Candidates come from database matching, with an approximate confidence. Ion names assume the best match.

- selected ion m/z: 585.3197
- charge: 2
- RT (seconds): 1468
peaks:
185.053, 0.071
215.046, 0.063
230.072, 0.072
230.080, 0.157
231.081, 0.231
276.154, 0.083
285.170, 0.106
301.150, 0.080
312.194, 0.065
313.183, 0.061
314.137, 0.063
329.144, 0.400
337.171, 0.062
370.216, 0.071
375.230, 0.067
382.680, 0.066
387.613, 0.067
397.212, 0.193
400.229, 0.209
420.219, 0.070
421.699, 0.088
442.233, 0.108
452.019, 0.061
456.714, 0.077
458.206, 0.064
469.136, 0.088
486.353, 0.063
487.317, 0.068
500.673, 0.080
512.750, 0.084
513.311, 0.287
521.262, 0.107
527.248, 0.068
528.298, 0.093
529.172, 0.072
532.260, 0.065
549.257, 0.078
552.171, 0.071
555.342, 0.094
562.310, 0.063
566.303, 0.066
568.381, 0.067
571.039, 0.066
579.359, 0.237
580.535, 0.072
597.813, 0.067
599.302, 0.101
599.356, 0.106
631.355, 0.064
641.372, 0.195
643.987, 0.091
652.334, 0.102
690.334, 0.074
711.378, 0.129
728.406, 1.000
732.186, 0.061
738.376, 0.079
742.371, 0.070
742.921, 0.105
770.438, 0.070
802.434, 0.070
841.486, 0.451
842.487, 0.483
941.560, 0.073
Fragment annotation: 400.229: y3, 513.311: y4, 641.372: y5, 728.406: y6, 841.486: y7, 230.080: b2, 329.144: b3, 442.233: b4, 711.378: y6-NH3, 301.150: a3, 842.487: y7+i
ID: DNVISQIQRP
Confidence: 99%
Mods: none | Matched intensity: 44% | Cleavages seen: 6 of 9 | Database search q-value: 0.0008 | Precursor neutral mass: 1168.625 Da | Peptide ends: one end was not made by the enzyme

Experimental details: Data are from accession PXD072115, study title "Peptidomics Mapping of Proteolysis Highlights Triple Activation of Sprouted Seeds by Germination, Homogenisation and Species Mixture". Endogenous peptides loaded on EvoTips; EvoSep One 30 samples-per-day method on a C18 Endurance column (15 cm), 44 min gradient; timsTOF Pro positive mode with TIMS and PASEF data-dependent acquisition, m/z 100-1700. The spectra were recorded on timsTOF Pro.